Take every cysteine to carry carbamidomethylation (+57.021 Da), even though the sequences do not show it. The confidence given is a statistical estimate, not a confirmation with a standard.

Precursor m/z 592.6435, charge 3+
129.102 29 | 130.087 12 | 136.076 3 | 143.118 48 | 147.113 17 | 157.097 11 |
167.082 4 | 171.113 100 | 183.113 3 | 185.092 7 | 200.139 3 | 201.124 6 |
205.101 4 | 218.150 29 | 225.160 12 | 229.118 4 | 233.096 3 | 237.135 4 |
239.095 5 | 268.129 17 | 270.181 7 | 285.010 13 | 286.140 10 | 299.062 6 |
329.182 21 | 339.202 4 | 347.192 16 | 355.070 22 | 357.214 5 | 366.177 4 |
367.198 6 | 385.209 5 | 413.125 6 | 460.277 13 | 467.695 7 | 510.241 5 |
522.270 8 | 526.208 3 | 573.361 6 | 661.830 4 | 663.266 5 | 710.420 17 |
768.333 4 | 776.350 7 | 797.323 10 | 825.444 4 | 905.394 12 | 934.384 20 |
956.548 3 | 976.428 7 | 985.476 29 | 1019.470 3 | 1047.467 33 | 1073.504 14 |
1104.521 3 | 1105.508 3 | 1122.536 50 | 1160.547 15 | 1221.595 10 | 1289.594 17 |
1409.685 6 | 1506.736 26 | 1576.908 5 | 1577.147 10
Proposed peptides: {"VAVPSTVHCDHLIEAK": "99%"}
Formula: C77H126N22O24S
Calculated mass: 1774.9036 Da
Error: +2.8 ppm
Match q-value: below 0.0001
Source protein: Aconitate hydratase, mitochondrial (A0A3Q0KGR3)
Position in protein: 111-126
Residues whose order the peaks leave open: V1-A2
Ion assignments:
129.102	y1-H2O+
130.087	y1-NH3+
143.118	a2+
147.113	y1+
157.097	int(PS-CO)
167.082	int(PS-H2O)
171.113	b2+
185.092	int(PS)
200.139	y2-H2O+
201.124	y2-NH3+
218.150	y2+
237.135	int(VH)
268.129	int(PST-H2O)
270.181	b3+
286.140	int(PST)
329.182	y3-H2O+
347.192	y3+
366.177	int(DHL)
385.209	int(VPST)
413.125	int(HCD)
460.277	y4+
522.270	int(PSTVH)
526.208	int(CDHL)
573.361	y5+
661.830	y11++
710.420	y6+
825.444	y7+
985.476	y8+
1104.521	y9-H2O+
1105.508	y9-NH3+
1122.536	y9+
1221.595	y10+
1409.685	y12+
1506.736	y13+

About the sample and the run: Species: Schistosoma mansoni. Adult worms perfused from mice at 45 days, fixed in RNAlater, microdissected; sonicated, RapiGest denaturation, reduction/alkylation, trypsin digestion; nano-LC-MS/MS DDA on Q Exactive HF, Orbitrap Fusion (CID/HCD) or Q Exactive (geLC). Recorded for this sample: material: esophageal fragment; time: adult, 45 days after mouse infection. Proteins were proteolysed with trypsin.